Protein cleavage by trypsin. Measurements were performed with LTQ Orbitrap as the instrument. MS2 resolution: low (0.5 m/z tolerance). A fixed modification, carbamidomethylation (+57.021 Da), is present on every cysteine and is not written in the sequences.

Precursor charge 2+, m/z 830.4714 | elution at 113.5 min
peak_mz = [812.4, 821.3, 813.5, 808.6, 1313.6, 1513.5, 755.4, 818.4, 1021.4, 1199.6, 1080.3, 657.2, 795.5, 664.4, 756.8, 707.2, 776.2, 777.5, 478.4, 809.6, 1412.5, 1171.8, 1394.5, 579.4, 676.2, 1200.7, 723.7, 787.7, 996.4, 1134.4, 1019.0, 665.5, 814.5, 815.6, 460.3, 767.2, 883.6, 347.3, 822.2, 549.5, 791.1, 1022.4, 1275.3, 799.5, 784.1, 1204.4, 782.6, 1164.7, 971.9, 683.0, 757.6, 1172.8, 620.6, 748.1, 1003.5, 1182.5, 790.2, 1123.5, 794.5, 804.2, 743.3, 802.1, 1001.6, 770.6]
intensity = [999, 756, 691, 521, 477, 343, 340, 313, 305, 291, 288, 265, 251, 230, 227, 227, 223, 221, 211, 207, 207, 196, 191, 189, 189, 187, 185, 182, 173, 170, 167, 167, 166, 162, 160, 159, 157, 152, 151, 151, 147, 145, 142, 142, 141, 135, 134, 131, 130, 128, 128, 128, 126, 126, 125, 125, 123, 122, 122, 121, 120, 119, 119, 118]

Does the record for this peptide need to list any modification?
No, none.

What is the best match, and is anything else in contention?
TIVVLLDELDAMVTK
ID confidence: 99%

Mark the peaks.
347.3 [y3] | 478.4 [y4] | 549.5 [y5] | 664.4 [y6] | 777.5 [y7] | 1021.4 [y9] | 1134.4 [y10] | 723.7 [y13^2] | 883.6 [b8] | 996.4 [b9] | 1182.5 [b11] | 1313.6 [b12] | 1513.5 [b14] | 460.3 [y4-18] | 1003.5 [y9-18] | 1164.7 [b11-18] | 821.3 [precursor-18^2] | 1022.4 [y9+i]

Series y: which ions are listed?
y3, y4, y5, y6, y7, y9, y10 and y13.